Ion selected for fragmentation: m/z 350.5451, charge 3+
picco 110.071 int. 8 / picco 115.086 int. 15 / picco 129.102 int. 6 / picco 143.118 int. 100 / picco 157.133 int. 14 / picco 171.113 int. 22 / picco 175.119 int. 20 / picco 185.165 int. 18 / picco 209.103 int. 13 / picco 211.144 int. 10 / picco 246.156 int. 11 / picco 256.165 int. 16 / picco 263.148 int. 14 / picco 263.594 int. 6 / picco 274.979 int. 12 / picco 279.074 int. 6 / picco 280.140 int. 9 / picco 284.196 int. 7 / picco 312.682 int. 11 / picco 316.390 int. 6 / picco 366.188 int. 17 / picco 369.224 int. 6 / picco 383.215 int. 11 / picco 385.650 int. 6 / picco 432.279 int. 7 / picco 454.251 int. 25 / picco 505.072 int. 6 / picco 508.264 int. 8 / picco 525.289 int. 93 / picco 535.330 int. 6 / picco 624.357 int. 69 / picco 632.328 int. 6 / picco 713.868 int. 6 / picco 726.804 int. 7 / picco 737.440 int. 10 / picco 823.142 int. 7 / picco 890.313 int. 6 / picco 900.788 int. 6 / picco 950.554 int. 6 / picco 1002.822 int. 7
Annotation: 175.119 -> y1 +R, 246.156 -> y2 +A, 383.215 -> y3 +H, 454.251 -> y4 +A, 525.289 -> y5 +A, 263.148 -> y5++, 624.357 -> y6 +V, 312.682 -> y6++, 737.440 -> y7 +L, 369.224 -> y7++, 171.113 -> b2 +AV, 366.188 -> y3-NH3, 508.264 -> y5-NH3, 143.118 -> a2, 209.103 -> internal AH, 256.165 -> internal AAL, 280.140 -> internal AAH, 284.196 -> internal ALV, 110.071 -> H immonium
Best candidate: AVAALVAAHAR
Conf.: confident
Mods: none
Elemental formula: C46H80N16O12
Error: -0.7 ppm
Explained intensity: 74%
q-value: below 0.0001
From protein: Uncharacterized protein (CHLRE_11g479250v5, A0A2K3D8J9)
Protein positions: 397-407
Organism: Chlamydomonas reinhardtii
Observed mass: 1048.613 Da

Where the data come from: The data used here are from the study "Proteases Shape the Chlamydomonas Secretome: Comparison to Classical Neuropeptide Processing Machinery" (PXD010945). Organism(s): Chlamydomonas reinhardtii. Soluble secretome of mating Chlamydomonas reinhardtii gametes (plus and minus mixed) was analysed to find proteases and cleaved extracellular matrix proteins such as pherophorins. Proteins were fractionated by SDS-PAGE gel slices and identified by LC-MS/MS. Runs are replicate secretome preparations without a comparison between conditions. Protease: trypsin. Spectra from Orbitrap Fusion.